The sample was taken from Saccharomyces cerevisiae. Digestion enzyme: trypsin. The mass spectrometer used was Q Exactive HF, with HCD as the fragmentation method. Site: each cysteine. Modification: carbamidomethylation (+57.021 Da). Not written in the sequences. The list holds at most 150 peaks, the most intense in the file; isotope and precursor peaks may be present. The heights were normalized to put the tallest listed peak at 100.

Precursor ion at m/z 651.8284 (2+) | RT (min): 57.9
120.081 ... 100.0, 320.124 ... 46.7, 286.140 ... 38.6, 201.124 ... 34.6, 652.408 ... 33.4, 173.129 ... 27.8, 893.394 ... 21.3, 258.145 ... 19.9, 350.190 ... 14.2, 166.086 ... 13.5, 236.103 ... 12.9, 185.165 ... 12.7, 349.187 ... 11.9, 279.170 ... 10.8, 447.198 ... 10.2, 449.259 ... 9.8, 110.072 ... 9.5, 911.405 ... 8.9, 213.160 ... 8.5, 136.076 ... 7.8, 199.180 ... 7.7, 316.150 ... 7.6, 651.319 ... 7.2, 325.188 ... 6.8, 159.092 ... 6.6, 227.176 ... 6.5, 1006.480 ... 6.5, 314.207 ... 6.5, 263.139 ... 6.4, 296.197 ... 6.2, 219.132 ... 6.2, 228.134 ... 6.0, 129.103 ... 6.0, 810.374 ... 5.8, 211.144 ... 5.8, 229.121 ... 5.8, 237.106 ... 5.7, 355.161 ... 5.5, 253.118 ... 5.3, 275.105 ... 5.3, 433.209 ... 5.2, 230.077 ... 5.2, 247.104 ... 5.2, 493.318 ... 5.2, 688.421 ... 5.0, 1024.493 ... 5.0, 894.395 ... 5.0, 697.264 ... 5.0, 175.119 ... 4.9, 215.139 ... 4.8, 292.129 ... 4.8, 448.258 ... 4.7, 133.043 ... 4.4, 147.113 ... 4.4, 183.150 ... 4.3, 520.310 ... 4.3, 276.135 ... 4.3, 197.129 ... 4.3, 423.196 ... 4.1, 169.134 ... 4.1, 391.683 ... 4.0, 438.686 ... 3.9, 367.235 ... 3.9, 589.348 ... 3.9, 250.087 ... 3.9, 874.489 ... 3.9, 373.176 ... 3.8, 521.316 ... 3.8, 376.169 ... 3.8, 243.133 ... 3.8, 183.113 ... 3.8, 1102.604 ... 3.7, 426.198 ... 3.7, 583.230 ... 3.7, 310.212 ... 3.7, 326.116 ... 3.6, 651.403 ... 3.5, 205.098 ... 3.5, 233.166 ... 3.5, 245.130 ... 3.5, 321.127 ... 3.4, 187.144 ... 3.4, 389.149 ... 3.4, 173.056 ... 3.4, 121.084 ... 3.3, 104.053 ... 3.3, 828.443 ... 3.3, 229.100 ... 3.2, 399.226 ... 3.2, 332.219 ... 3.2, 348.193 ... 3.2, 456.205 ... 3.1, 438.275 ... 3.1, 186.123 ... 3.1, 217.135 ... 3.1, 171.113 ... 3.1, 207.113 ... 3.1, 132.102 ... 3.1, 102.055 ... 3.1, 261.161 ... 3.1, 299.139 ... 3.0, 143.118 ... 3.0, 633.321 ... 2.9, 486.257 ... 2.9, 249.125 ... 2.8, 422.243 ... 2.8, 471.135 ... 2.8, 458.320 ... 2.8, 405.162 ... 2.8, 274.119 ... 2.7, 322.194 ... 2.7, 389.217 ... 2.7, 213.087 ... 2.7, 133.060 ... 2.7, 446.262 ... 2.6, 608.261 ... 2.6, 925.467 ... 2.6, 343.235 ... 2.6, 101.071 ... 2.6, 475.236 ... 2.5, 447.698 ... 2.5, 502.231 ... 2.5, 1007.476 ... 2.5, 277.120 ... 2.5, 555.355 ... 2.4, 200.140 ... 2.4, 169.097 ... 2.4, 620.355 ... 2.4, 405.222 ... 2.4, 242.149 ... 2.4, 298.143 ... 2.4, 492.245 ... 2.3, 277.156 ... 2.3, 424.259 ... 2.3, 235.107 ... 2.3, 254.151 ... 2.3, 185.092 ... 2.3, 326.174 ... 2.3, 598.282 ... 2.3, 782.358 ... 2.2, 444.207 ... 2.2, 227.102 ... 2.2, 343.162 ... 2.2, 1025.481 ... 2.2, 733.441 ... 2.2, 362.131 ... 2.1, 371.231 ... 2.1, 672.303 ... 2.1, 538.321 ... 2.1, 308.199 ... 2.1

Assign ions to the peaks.
166.086 y1, 279.170 y2, 173.056 b2, 286.140 b3, 423.196 b4, 583.230 b5, 911.405 b8, 456.205 b8²⁺, 1024.493 b9, 261.161 y2-H2O, 893.394 b8-H2O, 447.198 b8-H2O²⁺, 1006.480 b9-H2O, 258.145 a3, 110.072 imm. H, 120.081 imm. F, 133.043 imm. C(cam), 121.084 imm. F M+1, 447.698 b8-H2O²⁺ M+1, 894.395 b8-H2O M+1, 1007.476 b9-H2O M+1

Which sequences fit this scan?
DGIHCNLTLLF
Confidence: firm, 99%
Alternatives: none close

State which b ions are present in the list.
b2, b3, b4, b5, b8 and b9.